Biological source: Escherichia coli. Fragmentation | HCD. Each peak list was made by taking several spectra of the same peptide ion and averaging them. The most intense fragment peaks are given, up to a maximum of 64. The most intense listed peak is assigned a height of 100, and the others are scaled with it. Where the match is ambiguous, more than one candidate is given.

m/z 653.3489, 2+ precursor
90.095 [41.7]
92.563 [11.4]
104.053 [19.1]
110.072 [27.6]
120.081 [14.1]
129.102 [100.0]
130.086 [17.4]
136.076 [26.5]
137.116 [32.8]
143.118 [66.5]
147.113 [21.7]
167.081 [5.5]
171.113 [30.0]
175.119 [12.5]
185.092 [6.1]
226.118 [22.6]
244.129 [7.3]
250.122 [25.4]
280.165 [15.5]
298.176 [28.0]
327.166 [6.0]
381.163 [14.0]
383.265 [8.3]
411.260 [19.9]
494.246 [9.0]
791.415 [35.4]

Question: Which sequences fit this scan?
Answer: {"AVTDKPSLLMCK": "99%"}

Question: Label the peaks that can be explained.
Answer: y1 = 147.11, y2 = 250.12, y3 = 381.16, y4 = 494.25, y7 = 791.42, b2 = 171.11, y1-H2O = 129.10, y1-NH3 = 130.09, a2 = 143.12, int(PSL-H2O) = 280.17, int(PSL) = 298.18, int(PSLL) = 411.26, M immonium = 104.05

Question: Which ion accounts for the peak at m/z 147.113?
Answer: You are looking at y1 at m/z 147.113, which corresponds to the last residue (K), charge 1+.

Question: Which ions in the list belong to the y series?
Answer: y1, y2, y3, y4 and y7.

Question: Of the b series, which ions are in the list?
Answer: b2.